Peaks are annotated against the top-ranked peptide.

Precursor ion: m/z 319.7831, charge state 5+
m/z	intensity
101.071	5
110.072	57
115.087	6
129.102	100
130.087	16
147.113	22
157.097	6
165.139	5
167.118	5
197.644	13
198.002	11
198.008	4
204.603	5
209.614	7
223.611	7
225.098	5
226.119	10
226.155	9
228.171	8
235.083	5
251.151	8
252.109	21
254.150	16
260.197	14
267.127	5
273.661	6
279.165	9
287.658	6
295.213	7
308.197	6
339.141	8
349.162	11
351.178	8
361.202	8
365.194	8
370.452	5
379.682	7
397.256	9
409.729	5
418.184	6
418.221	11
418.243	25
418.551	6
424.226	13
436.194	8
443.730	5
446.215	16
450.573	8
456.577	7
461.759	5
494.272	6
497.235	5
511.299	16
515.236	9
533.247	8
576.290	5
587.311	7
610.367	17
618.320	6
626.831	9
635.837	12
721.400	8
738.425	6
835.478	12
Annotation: 147.113 (y1), 260.197 (y2), 397.256 (y3), 511.299 (y4), 610.367 (y5), 738.425 (y6), 835.478 (y7), 418.243 (y7²⁺), 279.165 (y7³⁺), 461.759 (y8²⁺), 587.311 (y11²⁺), 635.837 (y12²⁺), 424.226 (y12³⁺), 456.577 (y13³⁺), 228.171 (b2), 129.102 (y1-H2O), 130.087 (y1-NH3), 494.272 (y4-NH3), 721.400 (y6-NH3), 361.202 (y6-NH3²⁺), 409.729 (y7-NH3²⁺), 626.831 (y12-H2O²⁺), 308.197 (b3-NH3), 225.098 (internal HS), 226.119 (internal PQ), 226.155 (internal KP), 251.151 (internal HL), 252.109 (internal NH), 339.141 (internal GGHS), 349.162 (internal PGGH), 351.178 (internal VNH), 365.194 (internal NHL), 436.194 (internal PGGHS), 446.215 (internal PPGGH), 533.247 (internal PPGGHS), 576.290 (internal PQVNH), 101.071 (Imm-Q), 110.072 (Imm-H)
Proposed sequence: VKPPGGHSPQVNHLK - 99%
Modifications: none; Molecular formula: C71H115N23O19; Theoretical neutral mass: 1593.8740 Da; Share of listed intensity explained: 74%; Stretches of unproven order: V1-K2, G5-H7

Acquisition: In terms of species, the sample is from Homo sapiens. Conditions of this sample: strain: HEK293; material: cells; fraction: 04. Digest: trypsin. Dissociation method: HCD.